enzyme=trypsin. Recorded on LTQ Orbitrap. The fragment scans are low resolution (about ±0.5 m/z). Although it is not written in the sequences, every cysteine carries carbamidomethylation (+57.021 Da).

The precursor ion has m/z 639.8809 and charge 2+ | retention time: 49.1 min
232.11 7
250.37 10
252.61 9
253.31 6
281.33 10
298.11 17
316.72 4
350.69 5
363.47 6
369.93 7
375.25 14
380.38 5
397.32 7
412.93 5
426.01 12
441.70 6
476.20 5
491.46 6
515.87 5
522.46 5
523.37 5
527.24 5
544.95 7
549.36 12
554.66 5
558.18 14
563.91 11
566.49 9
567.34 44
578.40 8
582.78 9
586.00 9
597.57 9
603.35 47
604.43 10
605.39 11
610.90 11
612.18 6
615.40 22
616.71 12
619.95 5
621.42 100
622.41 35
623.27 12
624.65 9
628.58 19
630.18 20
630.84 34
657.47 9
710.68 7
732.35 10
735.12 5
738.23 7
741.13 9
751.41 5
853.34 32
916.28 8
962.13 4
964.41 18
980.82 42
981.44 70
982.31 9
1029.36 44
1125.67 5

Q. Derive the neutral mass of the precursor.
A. 1277.747 Da = 2 × (m/z − 1.00728).

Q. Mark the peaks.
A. y4 at 476.20; y6 +VY at 738.23; y7 +D at 853.34; y8 +Q at 981.44; y9 2+ +K[+6.0201] at 558.18; b2 +YK[+6.0201] at 298.11; b3 +Q at 426.01; b7 at 916.28; b8 +L at 1029.36; b9 2+ +P at 563.91; y2-H2O at 232.11; y8-NH3 at 964.41; y9-H2O 2+ at 549.36; a5 at 612.18; precursor-H2O 2+ at 630.84; y8 13C at 982.31

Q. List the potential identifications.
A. YK[+6.0201]QDVYLLPK[+6.0201]
How sure: very strong

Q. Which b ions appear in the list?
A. b2, b3, b7, b8 and b9.